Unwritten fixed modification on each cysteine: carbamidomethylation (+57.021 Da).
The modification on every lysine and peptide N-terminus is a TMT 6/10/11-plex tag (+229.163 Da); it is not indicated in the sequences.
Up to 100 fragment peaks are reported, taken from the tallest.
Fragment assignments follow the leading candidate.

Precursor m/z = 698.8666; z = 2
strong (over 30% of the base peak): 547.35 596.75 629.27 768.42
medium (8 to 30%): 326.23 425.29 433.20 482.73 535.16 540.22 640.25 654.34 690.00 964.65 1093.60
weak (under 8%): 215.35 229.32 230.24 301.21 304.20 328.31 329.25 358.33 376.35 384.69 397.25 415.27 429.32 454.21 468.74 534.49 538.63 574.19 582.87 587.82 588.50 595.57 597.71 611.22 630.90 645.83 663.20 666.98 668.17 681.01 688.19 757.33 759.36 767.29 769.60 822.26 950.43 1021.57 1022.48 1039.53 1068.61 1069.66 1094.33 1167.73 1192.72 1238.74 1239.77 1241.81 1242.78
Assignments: y3 (304.20); b1 (358.33); b2-H2O (397.25); b2 (415.27); y4 (433.20); y6-H2O (611.22); y6 (629.27); b4 (640.25); precursor-H2O^2+ (690.00); y7 (757.33); b5 (768.42); b5 iso1 (769.60); b7 (964.65); y10-H2O (1021.57); y10 (1039.53); b8 (1093.60); b9 (1192.72)
Peptide candidates:
* QGPQQPVEVDA	0.99
Elemental formula: C57[13C]4H98N15[15N]O21 | Precursor mass error: -0.8 ppm | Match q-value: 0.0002 | Protein's organism: Paratrimastix pyriformis | Order not fixed by the main ion series: P3-Q4, P6-V7, D10-A11

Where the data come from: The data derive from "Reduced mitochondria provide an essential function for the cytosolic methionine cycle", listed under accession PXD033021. Sample from Paratrimastix pyriformis. Recorded for this sample: material: cells; tmt channels: differential centrifugation subcellular fractions (LOPIT). Digested with trypsin. The instrument was Orbitrap Fusion, and the fragmentation method was CID. Fragments were measured at unit resolution, so match them within 0.5 m/z.